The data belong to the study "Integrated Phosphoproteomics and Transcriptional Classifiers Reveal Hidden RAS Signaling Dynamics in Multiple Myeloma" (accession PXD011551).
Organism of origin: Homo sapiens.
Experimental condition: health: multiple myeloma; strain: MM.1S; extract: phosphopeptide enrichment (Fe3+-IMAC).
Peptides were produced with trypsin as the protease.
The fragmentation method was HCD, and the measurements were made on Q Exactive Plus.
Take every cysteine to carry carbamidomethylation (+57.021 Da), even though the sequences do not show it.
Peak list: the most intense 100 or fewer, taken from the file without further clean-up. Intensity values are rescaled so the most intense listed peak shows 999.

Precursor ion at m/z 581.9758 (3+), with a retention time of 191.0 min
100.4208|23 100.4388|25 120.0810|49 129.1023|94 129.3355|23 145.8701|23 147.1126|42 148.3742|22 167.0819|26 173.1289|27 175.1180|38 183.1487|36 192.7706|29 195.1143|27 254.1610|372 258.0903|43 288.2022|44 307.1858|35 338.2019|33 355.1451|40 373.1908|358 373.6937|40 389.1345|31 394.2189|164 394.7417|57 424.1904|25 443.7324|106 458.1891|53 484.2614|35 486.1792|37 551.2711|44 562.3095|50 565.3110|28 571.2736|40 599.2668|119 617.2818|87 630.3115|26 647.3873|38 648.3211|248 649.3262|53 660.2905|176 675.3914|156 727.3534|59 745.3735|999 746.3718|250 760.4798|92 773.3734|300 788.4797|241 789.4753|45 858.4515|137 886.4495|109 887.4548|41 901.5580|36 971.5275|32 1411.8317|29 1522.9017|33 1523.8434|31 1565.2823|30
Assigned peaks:
- 745.3735: y6
- 254.1610: b2
- 373.1908: y6(2+)
- 773.3734: b7
- 746.3718: y6 M+1
- 648.3211: y5
- 788.4797: b8-H3PO4
- 660.2905: b6
- 394.2189: b4-H3PO4
- 675.3914: b7-H3PO4
- 858.4515: y7
- 599.2668: internal PPCML
- 886.4495: b8
- 443.7324: b8(2+)
- 129.1023: y1-H2O
- 394.7417: b8-H3PO4(2+)
- 649.3262: y5 M+1
- 562.3095: b6-H3PO4
- 551.2711: y4
- 258.0903: internal PC
- 147.1126: y1
- 887.4548: b8 M+1
- 373.6937: y6(2+) M+1
- 355.1451: internal PPC
- 901.5580: b9-H3PO4
- 307.1858: b3-H2O
- 338.2019: b7-H3PO4(2+)
- 971.5275: y8
- 389.1345: internal PCM
- 195.1143: internal PP
Likeliest peptide: RPAS[Phospho]PALLLPPCMLK
Certainty: very strong, 99%
Lower-ranked matches: none
Mods: phosphorylation on S4
Precursor mass error: +4.5 ppm
Bond coverage: 8 of 14
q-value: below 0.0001
Protein: Transcription factor IIIB 50 kDa subunit (BRF2, Q9HAW0)
Taxon: Homo sapiens
Neutral mass: 1742.906 Da